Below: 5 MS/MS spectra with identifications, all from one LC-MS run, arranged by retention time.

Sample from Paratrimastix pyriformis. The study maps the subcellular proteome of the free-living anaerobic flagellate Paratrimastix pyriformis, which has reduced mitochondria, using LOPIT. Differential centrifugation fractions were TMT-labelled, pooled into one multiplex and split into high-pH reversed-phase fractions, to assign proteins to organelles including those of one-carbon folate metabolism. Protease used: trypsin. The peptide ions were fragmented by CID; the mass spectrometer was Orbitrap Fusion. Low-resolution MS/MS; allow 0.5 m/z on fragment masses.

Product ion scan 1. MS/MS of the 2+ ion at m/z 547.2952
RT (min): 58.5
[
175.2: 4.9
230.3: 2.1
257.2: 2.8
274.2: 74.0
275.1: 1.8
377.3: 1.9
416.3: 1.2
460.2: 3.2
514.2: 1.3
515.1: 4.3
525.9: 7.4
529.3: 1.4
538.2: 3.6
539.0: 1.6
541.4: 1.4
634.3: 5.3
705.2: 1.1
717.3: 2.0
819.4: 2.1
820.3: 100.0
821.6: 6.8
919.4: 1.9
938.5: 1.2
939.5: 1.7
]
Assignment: [TMT6plex]-FAGEADVR (prob. 0.99)
Precursor mass error: -0.7 ppm | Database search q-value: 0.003
Annotated peaks:
[
175.2: 4.9 [y1]
230.3: 2.1 [?]
257.2: 2.8 [y2-NH3]
274.2: 74.0 [y2]
275.1: 1.8 [?]
377.3: 1.9 [?]
416.3: 1.2 [?]
460.2: 3.2 [y4]
514.2: 1.3 [?]
515.1: 4.3 [?]
525.9: 7.4 [?]
529.3: 1.4 [?]
538.2: 3.6 [precursor-H2O²⁺]
539.0: 1.6 [?]
541.4: 1.4 [?]
634.3: 5.3 [b4]
705.2: 1.1 [?]
717.3: 2.0 [?]
819.4: 2.1 [?]
820.3: 100.0 [b6]
821.6: 6.8 [?]
919.4: 1.9 [b7]
938.5: 1.2 [?]
939.5: 1.7 [?]
]

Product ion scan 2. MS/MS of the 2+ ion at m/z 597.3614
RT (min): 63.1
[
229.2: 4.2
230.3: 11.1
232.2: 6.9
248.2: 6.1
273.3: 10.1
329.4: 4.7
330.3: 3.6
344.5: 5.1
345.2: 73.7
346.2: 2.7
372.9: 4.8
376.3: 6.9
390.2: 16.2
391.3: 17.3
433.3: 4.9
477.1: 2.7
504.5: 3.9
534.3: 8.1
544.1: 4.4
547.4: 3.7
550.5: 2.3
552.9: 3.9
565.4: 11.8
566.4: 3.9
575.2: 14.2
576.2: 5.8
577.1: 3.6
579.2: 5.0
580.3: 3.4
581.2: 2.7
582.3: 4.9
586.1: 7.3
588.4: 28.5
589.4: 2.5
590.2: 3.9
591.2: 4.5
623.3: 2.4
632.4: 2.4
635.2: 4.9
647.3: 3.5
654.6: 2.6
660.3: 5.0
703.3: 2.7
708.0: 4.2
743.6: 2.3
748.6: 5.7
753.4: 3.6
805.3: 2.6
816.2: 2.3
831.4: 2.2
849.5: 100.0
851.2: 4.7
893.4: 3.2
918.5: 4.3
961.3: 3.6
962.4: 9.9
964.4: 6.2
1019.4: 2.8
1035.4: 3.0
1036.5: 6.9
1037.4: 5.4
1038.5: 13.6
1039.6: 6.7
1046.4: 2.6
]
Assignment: [TMT6plex]-N[Deamidated]TTLTGK[TMT6plex] (prob. 0.99)
Precursor mass error: +1.1 ppm | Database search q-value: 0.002
Annotated peaks:
[
229.2: 4.2 [?]
230.3: 11.1 [?]
232.2: 6.9 [?]
248.2: 6.1 [?]
273.3: 10.1 [?]
329.4: 4.7 [?]
330.3: 3.6 [?]
344.5: 5.1 [?]
345.2: 73.7 [b1]
346.2: 2.7 [?]
372.9: 4.8 [?]
376.3: 6.9 [y1]
390.2: 16.2 [?]
391.3: 17.3 [?]
433.3: 4.9 [y2]
477.1: 2.7 [?]
504.5: 3.9 [?]
534.3: 8.1 [y3]
544.1: 4.4 [?]
547.4: 3.7 [b3]
550.5: 2.3 [?]
552.9: 3.9 [?]
565.4: 11.8 [?]
566.4: 3.9 [?]
575.2: 14.2 [?]
576.2: 5.8 [?]
577.1: 3.6 [?]
579.2: 5.0 [?]
580.3: 3.4 [?]
581.2: 2.7 [?]
582.3: 4.9 [?]
586.1: 7.3 [?]
588.4: 28.5 [precursor-H2O²⁺]
589.4: 2.5 [?]
590.2: 3.9 [?]
591.2: 4.5 [?]
623.3: 2.4 [?]
632.4: 2.4 [a4]
635.2: 4.9 [?]
647.3: 3.5 [y4]
654.6: 2.6 [?]
660.3: 5.0 [b4]
703.3: 2.7 [?]
708.0: 4.2 [?]
743.6: 2.3 [?]
748.6: 5.7 [y5]
753.4: 3.6 [?]
805.3: 2.6 [?]
816.2: 2.3 [?]
831.4: 2.2 [y6-H2O]
849.5: 100.0 [y6]
851.2: 4.7 [?]
893.4: 3.2 [?]
918.5: 4.3 [?]
961.3: 3.6 [?]
962.4: 9.9 [?]
964.4: 6.2 [?]
1019.4: 2.8 [?]
1035.4: 3.0 [?]
1036.5: 6.9 [?]
1037.4: 5.4 [?]
1038.5: 13.6 [?]
1039.6: 6.7 [?]
1046.4: 2.6 [?]
]

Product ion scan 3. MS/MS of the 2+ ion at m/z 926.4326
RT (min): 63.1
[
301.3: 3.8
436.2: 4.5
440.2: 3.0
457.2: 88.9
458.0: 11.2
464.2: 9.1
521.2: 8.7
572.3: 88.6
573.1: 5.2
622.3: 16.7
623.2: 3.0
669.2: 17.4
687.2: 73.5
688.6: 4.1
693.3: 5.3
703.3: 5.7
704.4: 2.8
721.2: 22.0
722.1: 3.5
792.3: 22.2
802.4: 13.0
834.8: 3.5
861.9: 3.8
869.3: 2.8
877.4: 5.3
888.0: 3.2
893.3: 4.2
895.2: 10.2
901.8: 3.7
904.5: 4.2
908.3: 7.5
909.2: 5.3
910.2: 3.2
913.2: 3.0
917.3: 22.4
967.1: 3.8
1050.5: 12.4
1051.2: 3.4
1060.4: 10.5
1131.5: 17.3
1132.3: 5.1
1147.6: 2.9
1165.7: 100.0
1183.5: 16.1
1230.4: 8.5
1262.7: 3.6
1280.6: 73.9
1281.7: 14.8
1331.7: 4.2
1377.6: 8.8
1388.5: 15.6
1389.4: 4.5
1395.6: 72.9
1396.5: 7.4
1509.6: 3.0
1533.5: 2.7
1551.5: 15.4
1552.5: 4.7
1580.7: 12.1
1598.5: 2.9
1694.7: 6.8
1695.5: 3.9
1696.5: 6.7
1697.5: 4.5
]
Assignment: [TMT6plex]-AYGTVAEEDN[Deamidated]DGGAPR (prob. 0.99)
Precursor mass error: +1.1 ppm | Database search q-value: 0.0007
Annotated peaks:
[
301.3: 3.8 [b1]
436.2: 4.5 [a2]
440.2: 3.0 [y5-NH3]
457.2: 88.9 [y5]
458.0: 11.2 [y5 isotope]
464.2: 9.1 [b2]
521.2: 8.7 [b3]
572.3: 88.6 [y6]
573.1: 5.2 [y6 isotope]
622.3: 16.7 [b4]
623.2: 3.0 [b4 isotope]
669.2: 17.4 [y7-H2O]
687.2: 73.5 [y7]
688.6: 4.1 [?]
693.3: 5.3 [a5]
703.3: 5.7 [b5-H2O]
704.4: 2.8 [b5-H2O isotope]
721.2: 22.0 [b5]
722.1: 3.5 [b5 isotope]
792.3: 22.2 [b6]
802.4: 13.0 [y8]
834.8: 3.5 [?]
861.9: 3.8 [?]
869.3: 2.8 [?]
877.4: 5.3 [?]
888.0: 3.2 [?]
893.3: 4.2 [a7]
895.2: 10.2 [?]
901.8: 3.7 [?]
904.5: 4.2 [b7-NH3]
908.3: 7.5 [?]
909.2: 5.3 [?]
910.2: 3.2 [?]
913.2: 3.0 [y9-H2O]
917.3: 22.4 [precursor-H2O²⁺]
967.1: 3.8 [?]
1050.5: 12.4 [b8]
1051.2: 3.4 [?]
1060.4: 10.5 [y10]
1131.5: 17.3 [y11]
1132.3: 5.1 [?]
1147.6: 2.9 [b9-H2O]
1165.7: 100.0 [b9]
1183.5: 16.1 [?]
1230.4: 8.5 [y12]
1262.7: 3.6 [b10-H2O]
1280.6: 73.9 [b10]
1281.7: 14.8 [b10 isotope]
1331.7: 4.2 [y13]
1377.6: 8.8 [b11-H2O]
1388.5: 15.6 [y14]
1389.4: 4.5 [y14 isotope]
1395.6: 72.9 [b11]
1396.5: 7.4 [b11 isotope]
1509.6: 3.0 [b13]
1533.5: 2.7 [y15-H2O]
1551.5: 15.4 [y15]
1552.5: 4.7 [y15 isotope]
1580.7: 12.1 [b14]
1598.5: 2.9 [?]
1694.7: 6.8 [?]
1695.5: 3.9 [?]
1696.5: 6.7 [?]
1697.5: 4.5 [?]
]

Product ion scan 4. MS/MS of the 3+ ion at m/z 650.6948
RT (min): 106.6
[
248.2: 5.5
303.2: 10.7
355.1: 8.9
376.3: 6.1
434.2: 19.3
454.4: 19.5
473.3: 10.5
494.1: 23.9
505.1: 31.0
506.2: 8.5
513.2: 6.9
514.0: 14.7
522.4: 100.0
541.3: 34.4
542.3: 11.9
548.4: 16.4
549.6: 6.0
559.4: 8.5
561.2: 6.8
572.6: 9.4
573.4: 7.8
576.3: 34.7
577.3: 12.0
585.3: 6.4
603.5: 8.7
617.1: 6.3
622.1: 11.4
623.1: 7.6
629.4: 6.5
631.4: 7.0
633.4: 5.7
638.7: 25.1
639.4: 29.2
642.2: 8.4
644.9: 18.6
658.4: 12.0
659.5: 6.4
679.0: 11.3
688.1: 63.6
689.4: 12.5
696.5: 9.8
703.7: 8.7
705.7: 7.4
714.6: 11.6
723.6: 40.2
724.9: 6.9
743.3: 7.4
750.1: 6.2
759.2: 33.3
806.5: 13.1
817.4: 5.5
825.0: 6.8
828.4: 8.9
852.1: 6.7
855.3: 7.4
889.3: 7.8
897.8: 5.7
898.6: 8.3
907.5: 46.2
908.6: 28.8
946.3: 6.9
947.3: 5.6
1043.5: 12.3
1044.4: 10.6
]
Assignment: [TMT6plex]-PTLPPATPEQLAAMQR (prob. 0.99)
Precursor mass error: +0.9 ppm | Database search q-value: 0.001
Annotated peaks:
[
248.2: 5.5 [?]
303.2: 10.7 [y2]
355.1: 8.9 [?]
376.3: 6.1 [?]
434.2: 19.3 [y3]
454.4: 19.5 [?]
473.3: 10.5 [?]
494.1: 23.9 [?]
505.1: 31.0 [y4]
506.2: 8.5 [y4 isotope]
513.2: 6.9 [?]
514.0: 14.7 [?]
522.4: 100.0 [y9²⁺]
541.3: 34.4 [b3]
542.3: 11.9 [b3 isotope]
548.4: 16.4 [?]
549.6: 6.0 [?]
559.4: 8.5 [?]
561.2: 6.8 [?]
572.6: 9.4 [y10²⁺]
573.4: 7.8 [?]
576.3: 34.7 [y5]
577.3: 12.0 [y5 isotope]
585.3: 6.4 [?]
603.5: 8.7 [?]
617.1: 6.3 [?]
622.1: 11.4 [?]
623.1: 7.6 [?]
629.4: 6.5 [?]
631.4: 7.0 [b10²⁺]
633.4: 5.7 [?]
638.7: 25.1 [?]
639.4: 29.2 [?]
642.2: 8.4 [?]
644.9: 18.6 [precursor-H2O³⁺]
658.4: 12.0 [?]
659.5: 6.4 [?]
679.0: 11.3 [b11-H2O²⁺]
688.1: 63.6 [b11²⁺]
689.4: 12.5 [y6]
696.5: 9.8 [y13-H2O²⁺]
703.7: 8.7 [?]
705.7: 7.4 [?]
714.6: 11.6 [b12-H2O²⁺]
723.6: 40.2 [b12²⁺]
724.9: 6.9 [?]
743.3: 7.4 [?]
750.1: 6.2 [?]
759.2: 33.3 [b13²⁺]
806.5: 13.1 [b6]
817.4: 5.5 [y7]
825.0: 6.8 [?]
828.4: 8.9 [?]
852.1: 6.7 [?]
855.3: 7.4 [?]
889.3: 7.8 [?]
897.8: 5.7 [?]
898.6: 8.3 [?]
907.5: 46.2 [b7]
908.6: 28.8 [b7 isotope]
946.3: 6.9 [y8]
947.3: 5.6 [?]
1043.5: 12.3 [y9]
1044.4: 10.6 [?]
]

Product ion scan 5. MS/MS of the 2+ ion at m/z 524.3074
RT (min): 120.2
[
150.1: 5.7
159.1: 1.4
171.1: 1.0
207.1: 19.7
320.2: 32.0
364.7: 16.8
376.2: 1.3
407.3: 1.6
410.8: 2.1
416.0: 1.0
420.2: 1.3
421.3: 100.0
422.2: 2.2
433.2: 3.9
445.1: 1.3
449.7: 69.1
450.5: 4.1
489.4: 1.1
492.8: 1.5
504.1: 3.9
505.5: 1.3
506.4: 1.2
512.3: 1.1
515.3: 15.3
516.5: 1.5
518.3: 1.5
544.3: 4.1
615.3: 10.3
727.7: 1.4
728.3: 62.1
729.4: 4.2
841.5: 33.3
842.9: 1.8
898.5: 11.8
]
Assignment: [TMT6plex]-NTVAIIGM (prob. 0.99)
Precursor mass error: +0.5 ppm | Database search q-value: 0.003
Annotated peaks:
[
150.1: 5.7 [y1]
159.1: 1.4 [?]
171.1: 1.0 [?]
207.1: 19.7 [y2]
320.2: 32.0 [y3]
364.7: 16.8 [?]
376.2: 1.3 [?]
407.3: 1.6 [?]
410.8: 2.1 [?]
416.0: 1.0 [?]
420.2: 1.3 [?]
421.3: 100.0 [?]
422.2: 2.2 [?]
433.2: 3.9 [y4]
445.1: 1.3 [?]
449.7: 69.1 [?]
450.5: 4.1 [?]
489.4: 1.1 [?]
492.8: 1.5 [?]
504.1: 3.9 [y5]
505.5: 1.3 [?]
506.4: 1.2 [?]
512.3: 1.1 [?]
515.3: 15.3 [precursor-H2O²⁺]
516.5: 1.5 [?]
518.3: 1.5 [?]
544.3: 4.1 [b3]
615.3: 10.3 [b4]
727.7: 1.4 [?]
728.3: 62.1 [b5]
729.4: 4.2 [b5 isotope]
841.5: 33.3 [b6]
842.9: 1.8 [?]
898.5: 11.8 [b7]
]